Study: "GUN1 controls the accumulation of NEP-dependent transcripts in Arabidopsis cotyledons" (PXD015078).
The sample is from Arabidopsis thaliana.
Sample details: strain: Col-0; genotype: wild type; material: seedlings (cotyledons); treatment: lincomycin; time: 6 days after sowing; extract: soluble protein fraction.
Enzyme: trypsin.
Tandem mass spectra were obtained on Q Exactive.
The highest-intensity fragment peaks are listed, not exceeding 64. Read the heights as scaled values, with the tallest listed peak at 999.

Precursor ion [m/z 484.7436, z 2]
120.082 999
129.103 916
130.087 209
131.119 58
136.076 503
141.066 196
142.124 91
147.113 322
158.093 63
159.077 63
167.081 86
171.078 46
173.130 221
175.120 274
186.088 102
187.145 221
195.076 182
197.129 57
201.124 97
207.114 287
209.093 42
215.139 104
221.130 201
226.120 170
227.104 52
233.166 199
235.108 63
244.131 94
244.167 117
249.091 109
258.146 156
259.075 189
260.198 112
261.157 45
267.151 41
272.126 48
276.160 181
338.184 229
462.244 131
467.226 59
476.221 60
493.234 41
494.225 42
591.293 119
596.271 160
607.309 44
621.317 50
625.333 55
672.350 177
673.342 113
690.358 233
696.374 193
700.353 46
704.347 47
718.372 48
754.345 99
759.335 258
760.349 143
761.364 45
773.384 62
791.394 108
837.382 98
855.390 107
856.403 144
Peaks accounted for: 129.103 [y1-H2O], 147.113 [y1], 187.145 [a2], 130.087 [y1-NH3], 258.146 [y2-H2O], 791.394 [y6-CH4SO], 855.390 [y6], 215.139 [b2], 754.345 [y5], 837.382 [y6-H2O], 197.129 [b2-H2O], 607.309 [y4], 494.225 [y3]
Sequences that fit:
  ITM(+15.99)IW(+31.99)EK: 90%
Modified residues: oxidation on M3 and dioxidation on W5; Share of listed intensity explained: 25%; Bond coverage: 5 of 6; Precursor neutral mass: 967.473 Da; Stretches of unproven order: W5-E6